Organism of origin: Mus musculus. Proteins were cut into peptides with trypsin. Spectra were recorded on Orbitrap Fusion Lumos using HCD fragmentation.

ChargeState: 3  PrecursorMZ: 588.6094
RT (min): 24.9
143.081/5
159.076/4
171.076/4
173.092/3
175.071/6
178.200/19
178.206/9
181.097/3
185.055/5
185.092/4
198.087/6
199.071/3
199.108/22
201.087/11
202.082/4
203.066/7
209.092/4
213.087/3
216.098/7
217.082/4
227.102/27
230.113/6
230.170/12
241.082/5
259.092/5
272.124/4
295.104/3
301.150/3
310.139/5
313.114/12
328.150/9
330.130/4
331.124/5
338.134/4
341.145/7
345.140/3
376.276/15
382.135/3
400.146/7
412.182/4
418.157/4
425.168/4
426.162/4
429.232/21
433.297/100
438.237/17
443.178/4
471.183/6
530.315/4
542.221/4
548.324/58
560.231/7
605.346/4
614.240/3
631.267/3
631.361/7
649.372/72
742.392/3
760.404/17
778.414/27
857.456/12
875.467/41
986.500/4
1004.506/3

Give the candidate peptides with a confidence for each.
DSQSAAAEEPETDGK[TMT6plex]
Match confidence: very strong

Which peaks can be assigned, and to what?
{"143.081": "internal AA", "159.076": "internal SA", "173.092": "internal AE-CO", "175.071": "a2", "185.055": "b2-H2O", "198.087": "internal SQ-H2O", "199.071": "internal TD-H2O", "199.108": "internal EP-CO", "201.087": "internal AE", "203.066": "b2", "209.092": "internal EP-H2O", "216.098": "internal SQ", "217.082": "internal TD", "227.102": "internal EP", "230.113": "internal SAA", "230.170": "tag ion", "241.082": "internal EE-H2O", "259.092": "internal EE", "272.124": "internal AAE", "301.150": "internal SAAA", "310.139": "internal PET-H2O", "313.114": "b3-H2O", "328.150": "internal PET", "330.130": "internal AEE", "331.124": "b3", "376.276": "y1", "400.146": "b4-H2O", "418.157": "b4", "429.232": "y6-H2O++", "433.297": "y2", "438.237": "y6++", "443.178": "internal PETD", "471.183": "b5-H2O", "530.315": "y3-H2O", "542.221": "b6-H2O", "548.324": "y3", "560.231": "b6", "614.240": "b7-NH3", "631.267": "b7", "631.361": "y4-H2O", "649.372": "y4", "760.404": "y5-H2O", "778.414": "y5", "857.456": "y6-H2O", "875.467": "y6", "986.500": "y7-H2O", "1004.506": "y7"}

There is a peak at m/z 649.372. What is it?
m/z 649.372 is y4: the last 4 residues (TDGK), charge 1+.

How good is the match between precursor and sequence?
We calculate m/z 588.6093, so the error is +0.2 ppm.

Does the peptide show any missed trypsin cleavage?
No.

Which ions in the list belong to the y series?
y1, y2, y3, y4, y5, y6 and y7.